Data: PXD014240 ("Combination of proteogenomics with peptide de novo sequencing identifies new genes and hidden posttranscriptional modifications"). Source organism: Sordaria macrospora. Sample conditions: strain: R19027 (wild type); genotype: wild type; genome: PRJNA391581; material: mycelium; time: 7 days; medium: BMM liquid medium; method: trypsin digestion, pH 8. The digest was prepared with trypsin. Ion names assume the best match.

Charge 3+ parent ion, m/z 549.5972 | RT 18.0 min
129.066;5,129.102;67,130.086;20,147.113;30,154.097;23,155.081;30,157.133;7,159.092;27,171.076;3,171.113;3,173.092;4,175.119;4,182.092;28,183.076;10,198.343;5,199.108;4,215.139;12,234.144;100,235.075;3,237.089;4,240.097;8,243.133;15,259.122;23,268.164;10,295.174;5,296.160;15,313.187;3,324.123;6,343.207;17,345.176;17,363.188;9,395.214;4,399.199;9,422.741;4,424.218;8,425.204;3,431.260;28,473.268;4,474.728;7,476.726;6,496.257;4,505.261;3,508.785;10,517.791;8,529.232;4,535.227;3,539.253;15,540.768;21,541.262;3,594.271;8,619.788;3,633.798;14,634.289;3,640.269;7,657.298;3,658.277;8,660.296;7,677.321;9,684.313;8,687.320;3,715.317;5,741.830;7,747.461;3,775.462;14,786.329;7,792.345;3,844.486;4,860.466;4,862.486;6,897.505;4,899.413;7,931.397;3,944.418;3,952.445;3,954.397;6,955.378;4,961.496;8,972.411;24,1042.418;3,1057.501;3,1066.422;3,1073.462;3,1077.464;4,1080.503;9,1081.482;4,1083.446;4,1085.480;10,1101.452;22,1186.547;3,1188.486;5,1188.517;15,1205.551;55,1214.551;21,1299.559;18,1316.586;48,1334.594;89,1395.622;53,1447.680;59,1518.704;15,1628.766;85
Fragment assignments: 147.113 y1; 234.144 y2; 363.188 y3; 677.321 y5; 792.345 y6; 474.728 y7(2+); 539.253 y8(2+); 1205.551 y9; 1334.594 y10; 1447.680 y11; 1518.704 y12; 313.187 b3; 129.102 y1-H2O; 130.086 y1-NH3; 345.176 y3-H2O; 173.092 y3-H2O(2+); 660.296 y5-NH3; 1188.517 y9-NH3; 594.271 y9-H2O(2+); 1316.586 y10-H2O; 182.092 b2-H2O; 183.076 b2-NH3; 295.174 b3-H2O; 296.160 b3-NH3; 424.218 b4-H2O; 425.204 b4-NH3; 952.445 b8-H2O; 476.726 b8-H2O(2+); 1080.503 b9-H2O; 1081.482 b9-NH3; 633.798 b10-H2O(2+); 634.289 b10-NH3(2+); 1395.622 b11-H2O; 741.830 b12-H2O(2+); 215.139 LE-CO internal; 243.133 LE internal; 529.232 QERD internal; 159.092 imm(W)
Matches: {"QALEQERDQWESK": "high, 99%"}
PTMs: none
Precursor error: +0.1 ppm
Intensity explained: 58%
Bond coverage: 11 of 12